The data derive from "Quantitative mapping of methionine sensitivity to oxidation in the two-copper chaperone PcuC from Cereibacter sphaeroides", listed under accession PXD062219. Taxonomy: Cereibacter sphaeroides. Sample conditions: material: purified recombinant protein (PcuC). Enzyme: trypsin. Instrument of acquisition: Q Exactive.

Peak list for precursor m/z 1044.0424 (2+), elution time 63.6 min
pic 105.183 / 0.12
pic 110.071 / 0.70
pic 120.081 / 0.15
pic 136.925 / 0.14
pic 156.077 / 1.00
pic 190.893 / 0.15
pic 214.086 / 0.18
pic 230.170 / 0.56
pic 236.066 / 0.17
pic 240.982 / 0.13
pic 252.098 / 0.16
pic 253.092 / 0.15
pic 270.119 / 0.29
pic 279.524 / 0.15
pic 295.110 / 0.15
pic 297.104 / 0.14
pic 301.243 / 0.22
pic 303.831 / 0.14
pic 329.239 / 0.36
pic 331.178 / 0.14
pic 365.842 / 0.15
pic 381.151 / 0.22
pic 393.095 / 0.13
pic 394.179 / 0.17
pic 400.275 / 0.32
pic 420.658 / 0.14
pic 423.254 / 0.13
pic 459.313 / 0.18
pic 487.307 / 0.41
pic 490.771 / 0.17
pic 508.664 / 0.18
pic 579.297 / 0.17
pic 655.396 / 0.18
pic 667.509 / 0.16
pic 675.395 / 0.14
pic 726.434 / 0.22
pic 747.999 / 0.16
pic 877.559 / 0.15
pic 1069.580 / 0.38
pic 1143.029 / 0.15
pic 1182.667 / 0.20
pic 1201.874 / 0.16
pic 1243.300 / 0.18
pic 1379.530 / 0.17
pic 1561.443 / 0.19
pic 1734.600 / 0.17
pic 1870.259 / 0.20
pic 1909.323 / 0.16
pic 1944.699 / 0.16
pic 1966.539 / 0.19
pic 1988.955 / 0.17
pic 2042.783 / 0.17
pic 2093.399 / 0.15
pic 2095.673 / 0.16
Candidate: (+229.16)-VASPAAQSGAIFM(+15.99)VIENH, 0.99
Protein: Copper chaperone PCu(A)C (D1114_16400, A0AAX1UHT2)
Location: 34-51
Observed mass: 2086.070 Da
Specificity: one end was not made by the enzyme
Order taken from the database: P4-A5, Q7-A10, F12-E16
Annotation: 156.077 y1, 110.071 immonium H, 230.170 whole tag, 487.307 b3, 1069.580 b10, 329.239 b1, 400.275 b2, 270.119 y2, 726.434 b6, 381.151 y3-H2O, 301.243 a1, 1182.667 b11, 459.313 a3, 655.396 b5, 394.179 internal FM(+15.99)V, 253.092 y2-NH3, 295.110 internal FM(+15.99), 120.081 immonium F